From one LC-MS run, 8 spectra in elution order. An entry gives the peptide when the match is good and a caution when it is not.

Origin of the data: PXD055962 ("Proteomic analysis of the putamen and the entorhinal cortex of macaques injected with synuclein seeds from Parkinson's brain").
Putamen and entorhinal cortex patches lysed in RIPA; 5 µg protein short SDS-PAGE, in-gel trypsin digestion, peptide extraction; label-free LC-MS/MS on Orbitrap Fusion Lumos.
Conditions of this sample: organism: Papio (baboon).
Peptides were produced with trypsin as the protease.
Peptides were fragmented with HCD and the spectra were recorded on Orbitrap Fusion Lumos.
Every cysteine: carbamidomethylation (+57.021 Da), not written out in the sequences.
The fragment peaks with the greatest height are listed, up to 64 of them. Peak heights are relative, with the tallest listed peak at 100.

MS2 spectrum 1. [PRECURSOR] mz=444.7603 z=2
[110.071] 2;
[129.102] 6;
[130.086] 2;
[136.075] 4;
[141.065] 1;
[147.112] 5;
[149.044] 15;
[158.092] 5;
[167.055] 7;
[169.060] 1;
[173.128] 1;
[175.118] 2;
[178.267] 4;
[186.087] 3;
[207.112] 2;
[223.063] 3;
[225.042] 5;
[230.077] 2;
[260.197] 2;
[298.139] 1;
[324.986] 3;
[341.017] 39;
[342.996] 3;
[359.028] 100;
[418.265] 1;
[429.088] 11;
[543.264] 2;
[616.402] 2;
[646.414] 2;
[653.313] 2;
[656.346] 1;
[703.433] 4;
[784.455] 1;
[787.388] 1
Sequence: NASGSVILK (0.90)
Peaks accounted for:
129.102: y1-H2O
158.092: a2
147.112: y1
703.433: y7
186.087: b2
260.197: y2
130.086: y1-NH3
616.402: y6
169.060: b2-NH3

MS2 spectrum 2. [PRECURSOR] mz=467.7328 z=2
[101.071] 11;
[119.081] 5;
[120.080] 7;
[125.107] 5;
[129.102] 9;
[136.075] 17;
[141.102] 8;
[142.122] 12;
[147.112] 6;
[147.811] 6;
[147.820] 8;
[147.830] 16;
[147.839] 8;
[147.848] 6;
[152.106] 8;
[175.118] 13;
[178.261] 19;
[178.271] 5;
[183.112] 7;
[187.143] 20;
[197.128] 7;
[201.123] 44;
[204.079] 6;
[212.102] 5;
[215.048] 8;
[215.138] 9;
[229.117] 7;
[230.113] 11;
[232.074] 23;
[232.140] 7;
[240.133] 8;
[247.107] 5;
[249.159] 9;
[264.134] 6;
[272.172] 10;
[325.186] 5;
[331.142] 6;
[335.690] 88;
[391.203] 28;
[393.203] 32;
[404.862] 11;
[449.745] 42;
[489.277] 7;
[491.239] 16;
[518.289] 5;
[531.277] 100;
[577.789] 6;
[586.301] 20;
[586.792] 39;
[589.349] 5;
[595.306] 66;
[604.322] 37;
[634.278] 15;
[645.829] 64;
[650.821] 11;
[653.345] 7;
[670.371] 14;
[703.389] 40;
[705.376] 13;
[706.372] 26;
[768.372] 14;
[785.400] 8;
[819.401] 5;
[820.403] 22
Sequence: ACVIMQGR (0.90)
Peaks accounted for:
703.389: y6
604.322: y5
232.074: b2
491.239: y4
175.118: y1
101.071: immonium Q
232.140: y2
204.079: a2
331.142: b3

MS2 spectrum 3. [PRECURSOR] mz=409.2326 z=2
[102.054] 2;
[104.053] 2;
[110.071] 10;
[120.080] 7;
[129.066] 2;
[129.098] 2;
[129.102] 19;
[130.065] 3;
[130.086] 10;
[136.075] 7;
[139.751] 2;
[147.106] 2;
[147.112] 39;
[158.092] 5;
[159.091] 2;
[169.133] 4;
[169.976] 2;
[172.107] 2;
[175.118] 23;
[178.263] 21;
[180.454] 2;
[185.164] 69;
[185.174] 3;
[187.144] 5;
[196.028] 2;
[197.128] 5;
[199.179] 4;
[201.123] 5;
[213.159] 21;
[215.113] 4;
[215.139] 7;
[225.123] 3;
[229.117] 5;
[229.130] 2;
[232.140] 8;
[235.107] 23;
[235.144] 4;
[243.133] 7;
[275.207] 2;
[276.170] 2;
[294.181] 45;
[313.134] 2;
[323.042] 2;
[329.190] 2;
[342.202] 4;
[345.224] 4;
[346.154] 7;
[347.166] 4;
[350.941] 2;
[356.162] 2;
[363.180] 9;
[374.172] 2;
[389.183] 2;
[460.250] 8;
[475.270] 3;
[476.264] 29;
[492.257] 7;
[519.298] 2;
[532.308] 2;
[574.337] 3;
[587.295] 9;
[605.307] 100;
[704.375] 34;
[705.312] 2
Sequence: IVELMGR (0.99)
Peaks accounted for:
605.307: y5
185.164: a2
704.375: y6
476.264: y4
175.118: y1
213.159: b2
587.295: y5-H2O
363.180: y3
232.140: y2
215.139: int(EL-CO)
346.154: y3-NH3
243.133: int(EL)
158.092: y1-NH3
201.123: int(VE-CO)
229.117: int(VE)
342.202: b3
215.113: y2-NH3
225.123: int(EL-H2O)
356.162: int(ELM-H2O)
102.054: immonium E
104.053: immonium M
374.172: int(ELM)

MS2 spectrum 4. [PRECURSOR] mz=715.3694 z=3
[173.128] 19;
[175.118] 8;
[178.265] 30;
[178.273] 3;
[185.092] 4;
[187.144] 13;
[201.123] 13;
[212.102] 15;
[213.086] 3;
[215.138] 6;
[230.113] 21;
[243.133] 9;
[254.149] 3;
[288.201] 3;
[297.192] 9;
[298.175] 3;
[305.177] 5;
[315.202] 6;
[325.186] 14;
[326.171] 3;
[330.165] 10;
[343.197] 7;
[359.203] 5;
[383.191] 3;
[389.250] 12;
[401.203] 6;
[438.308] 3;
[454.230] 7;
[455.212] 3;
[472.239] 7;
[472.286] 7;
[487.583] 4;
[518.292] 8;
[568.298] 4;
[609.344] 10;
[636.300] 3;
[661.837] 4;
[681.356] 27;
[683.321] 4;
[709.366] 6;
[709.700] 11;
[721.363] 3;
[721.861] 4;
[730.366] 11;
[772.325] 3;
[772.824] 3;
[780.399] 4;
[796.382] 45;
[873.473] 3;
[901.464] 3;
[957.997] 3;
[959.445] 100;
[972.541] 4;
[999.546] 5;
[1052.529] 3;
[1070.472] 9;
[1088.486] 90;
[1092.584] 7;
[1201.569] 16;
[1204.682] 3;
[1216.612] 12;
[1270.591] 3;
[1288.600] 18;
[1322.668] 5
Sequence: ETIELVHTEPTDVAHLPSR (0.90)
Peaks accounted for:
730.366: y13^2+
709.700: precursor-NH3^3+
609.344: y5
175.118: y1
472.286: y4
1092.584: y10
709.366: precursor-H2O^3+
1322.668: y12
305.177: y5^2+
359.203: y3
721.861: y13-NH3^2+
661.837: y12^2+
568.298: b5-H2O
455.212: b4-H2O
326.171: b3-H2O
213.086: b2-H2O
721.363: y13-H2O^2+
1052.529: b9
Likely also present: AASLEYDYETIR (2+, m/z 715.84): b3 230.113, y2 288.201, b4 343.197, y3 389.250, b5 472.239, y4 518.292, y5 681.356, y6 796.382, y7 959.445, y8 1088.486, y9 1201.569, y10 1288.600

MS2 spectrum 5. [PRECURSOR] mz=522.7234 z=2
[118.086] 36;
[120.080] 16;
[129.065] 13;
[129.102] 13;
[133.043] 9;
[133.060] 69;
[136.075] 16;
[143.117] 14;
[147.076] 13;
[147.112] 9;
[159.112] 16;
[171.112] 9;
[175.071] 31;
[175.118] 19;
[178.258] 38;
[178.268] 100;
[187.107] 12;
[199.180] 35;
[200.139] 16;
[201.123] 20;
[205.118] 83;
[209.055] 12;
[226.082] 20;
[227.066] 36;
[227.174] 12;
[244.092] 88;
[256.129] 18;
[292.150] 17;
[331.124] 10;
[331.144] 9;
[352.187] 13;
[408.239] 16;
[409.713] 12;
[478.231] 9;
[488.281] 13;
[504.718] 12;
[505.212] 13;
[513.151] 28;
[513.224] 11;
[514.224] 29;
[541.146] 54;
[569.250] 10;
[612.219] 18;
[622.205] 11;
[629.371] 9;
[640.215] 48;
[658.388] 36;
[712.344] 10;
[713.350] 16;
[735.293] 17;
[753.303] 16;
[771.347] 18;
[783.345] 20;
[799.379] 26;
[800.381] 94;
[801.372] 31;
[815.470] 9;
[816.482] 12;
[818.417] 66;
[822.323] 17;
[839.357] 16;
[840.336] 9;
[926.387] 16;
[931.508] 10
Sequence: QDSPHSMDK (0.40); else QSDPHSMDK (0.30)
Peaks accounted for (first sequence):
244.092: b2
227.066: b2-NH3
801.372: y7
783.345: y7-H2O
226.082: b2-H2O
129.102: y1-H2O
331.124: b3
147.112: y1
Likely also present: LLCGLLAER (2+, m/z 522.80): y1 175.118, b2 227.174, y4 488.281, y6 658.388, y7 818.417, y8 931.508

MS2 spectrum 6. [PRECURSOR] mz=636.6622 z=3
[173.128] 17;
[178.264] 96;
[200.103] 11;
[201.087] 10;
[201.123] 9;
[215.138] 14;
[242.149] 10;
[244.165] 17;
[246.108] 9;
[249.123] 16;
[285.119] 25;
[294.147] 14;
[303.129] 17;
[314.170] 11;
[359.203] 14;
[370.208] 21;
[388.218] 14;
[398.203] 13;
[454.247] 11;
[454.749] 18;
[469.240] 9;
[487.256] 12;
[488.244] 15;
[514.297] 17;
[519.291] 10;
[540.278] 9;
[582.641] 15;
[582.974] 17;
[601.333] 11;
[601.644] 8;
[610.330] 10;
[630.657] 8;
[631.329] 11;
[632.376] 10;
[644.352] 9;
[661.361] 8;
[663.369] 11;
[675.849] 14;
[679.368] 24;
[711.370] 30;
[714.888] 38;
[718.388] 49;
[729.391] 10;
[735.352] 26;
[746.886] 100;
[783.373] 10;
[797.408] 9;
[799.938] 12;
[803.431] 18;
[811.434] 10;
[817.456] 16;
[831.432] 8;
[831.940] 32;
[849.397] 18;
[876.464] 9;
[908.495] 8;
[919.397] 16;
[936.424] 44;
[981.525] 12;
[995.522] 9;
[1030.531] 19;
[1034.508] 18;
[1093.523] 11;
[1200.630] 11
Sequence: SGTGIAAMSVMRPELIM(+15.99)K (0.80); else SGTGIAAMSVM(+15.99)RPELIMK (0.10)
Peaks accounted for (first sequence):
746.886: y13^2+
714.888: y13-CH4SO^2+
831.940: y15^2+
711.370: y12^2+
285.119: b4-H2O
679.368: y12-CH4SO^2+
803.431: y14^2+
303.129: b4
294.147: y2
675.849: y11^2+
398.203: b5-H2O
487.256: b6
799.938: y15-CH4SO^2+
242.149: int(GIA)
729.391: y6-NH3
610.330: y10^2+
246.108: b3
540.278: b7-H2O
469.240: b6-H2O
630.657: precursor-H2O^3+

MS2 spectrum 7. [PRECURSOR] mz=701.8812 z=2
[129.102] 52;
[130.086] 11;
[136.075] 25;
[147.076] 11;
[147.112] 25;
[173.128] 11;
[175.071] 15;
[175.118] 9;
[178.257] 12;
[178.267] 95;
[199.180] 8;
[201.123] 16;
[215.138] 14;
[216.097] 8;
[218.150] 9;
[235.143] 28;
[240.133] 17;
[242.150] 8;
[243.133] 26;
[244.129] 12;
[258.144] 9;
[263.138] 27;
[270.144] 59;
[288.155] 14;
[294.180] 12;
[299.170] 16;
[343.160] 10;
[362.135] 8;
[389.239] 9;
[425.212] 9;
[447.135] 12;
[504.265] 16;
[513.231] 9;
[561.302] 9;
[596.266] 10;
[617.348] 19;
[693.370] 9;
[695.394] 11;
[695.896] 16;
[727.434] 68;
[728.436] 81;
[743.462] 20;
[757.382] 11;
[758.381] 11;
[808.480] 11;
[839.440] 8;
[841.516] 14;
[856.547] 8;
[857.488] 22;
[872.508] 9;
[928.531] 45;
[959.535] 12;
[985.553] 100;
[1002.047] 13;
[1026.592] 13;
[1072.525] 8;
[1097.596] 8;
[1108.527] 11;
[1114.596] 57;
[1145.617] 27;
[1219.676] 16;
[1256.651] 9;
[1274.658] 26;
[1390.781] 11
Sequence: KEWSGLLEELAK (0.90)
Peaks accounted for:
129.102: y1-H2O
1145.617: y10
1274.658: y11
147.112: y1
240.133: b2-H2O
201.123: y2-NH3
959.535: y9
130.086: y1-NH3
693.370: precursor-NH3^2+
218.150: y2
258.144: b2
1256.651: b11
872.508: y8
1072.525: b9
Likely also present: SSLEGPTILDIEK (2+, m/z 701.38): b2 175.071, b3 288.155, y3 389.239, y4 504.265, y5 617.348, y8 928.531, y9 985.553, y10 1114.596

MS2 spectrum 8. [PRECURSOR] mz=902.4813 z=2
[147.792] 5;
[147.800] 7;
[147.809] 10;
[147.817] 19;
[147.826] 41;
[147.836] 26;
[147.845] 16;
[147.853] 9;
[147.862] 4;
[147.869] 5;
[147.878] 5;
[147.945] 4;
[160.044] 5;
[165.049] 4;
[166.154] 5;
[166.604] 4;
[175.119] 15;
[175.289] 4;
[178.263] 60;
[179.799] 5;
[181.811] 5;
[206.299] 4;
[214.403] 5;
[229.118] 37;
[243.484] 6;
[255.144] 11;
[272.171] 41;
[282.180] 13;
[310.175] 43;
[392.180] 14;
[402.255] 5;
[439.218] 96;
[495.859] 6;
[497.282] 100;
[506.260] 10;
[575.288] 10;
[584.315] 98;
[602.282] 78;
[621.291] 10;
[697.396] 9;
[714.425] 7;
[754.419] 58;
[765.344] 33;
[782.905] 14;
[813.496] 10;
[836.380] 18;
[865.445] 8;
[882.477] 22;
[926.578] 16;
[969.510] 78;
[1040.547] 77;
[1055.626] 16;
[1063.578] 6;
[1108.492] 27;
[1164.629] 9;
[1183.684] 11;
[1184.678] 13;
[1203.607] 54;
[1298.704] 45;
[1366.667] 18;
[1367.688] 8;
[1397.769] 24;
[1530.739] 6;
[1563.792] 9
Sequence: DYKVDQEIVNIIQAR (0.99)
Peaks accounted for:
1298.704: y11
1397.769: y12
926.578: y8
1055.626: y9
175.119: y1
1184.678: y10 M+1
1183.684: y10
506.260: b4
813.496: y7
621.291: b5
697.396: y6-NH3
714.425: y6